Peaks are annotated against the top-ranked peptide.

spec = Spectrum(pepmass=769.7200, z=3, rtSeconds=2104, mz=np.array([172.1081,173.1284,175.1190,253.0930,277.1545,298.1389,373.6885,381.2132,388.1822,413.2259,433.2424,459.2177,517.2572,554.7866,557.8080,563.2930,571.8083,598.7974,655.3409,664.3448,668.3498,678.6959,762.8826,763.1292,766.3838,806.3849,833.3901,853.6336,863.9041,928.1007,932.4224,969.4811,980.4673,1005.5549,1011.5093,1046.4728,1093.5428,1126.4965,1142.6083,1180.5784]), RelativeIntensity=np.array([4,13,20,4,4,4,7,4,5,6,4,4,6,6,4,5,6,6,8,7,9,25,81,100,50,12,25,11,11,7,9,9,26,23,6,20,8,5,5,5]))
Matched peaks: y(8)²⁺ at 373.6885 | b(4) at 388.1822 | y(5) at 433.2424 | b(5) at 459.2177 | b(13)-H2O²⁺ at 598.7974 | b(14)-H2O²⁺ at 655.3409 | b(14)²⁺ at 664.3448 | y(9) at 833.3901 | b(10) at 969.4811 | y(10) at 980.4673 | y(11) at 1093.5428 | y(12) at 1180.5784
ID: SGKDASKPTPGTSLFSPSEGAASK
Chance of being right: 90%
PTMs: none; Formula: C98H159N27O37; Error: -0.4 ppm; Intensity explained: 20%; Bonds covered: 9 of 23; Measured neutral mass: 2306.138 Da

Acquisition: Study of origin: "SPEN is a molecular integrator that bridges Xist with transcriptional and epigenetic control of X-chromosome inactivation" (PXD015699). Origin (species): Mus musculus. Sample conditions: material: nuclear extract; extract: GFP-trap immunoprecipitate. The protease used was trypsin. MS/MS on Q Exactive HF-X, fragmentation by HCD.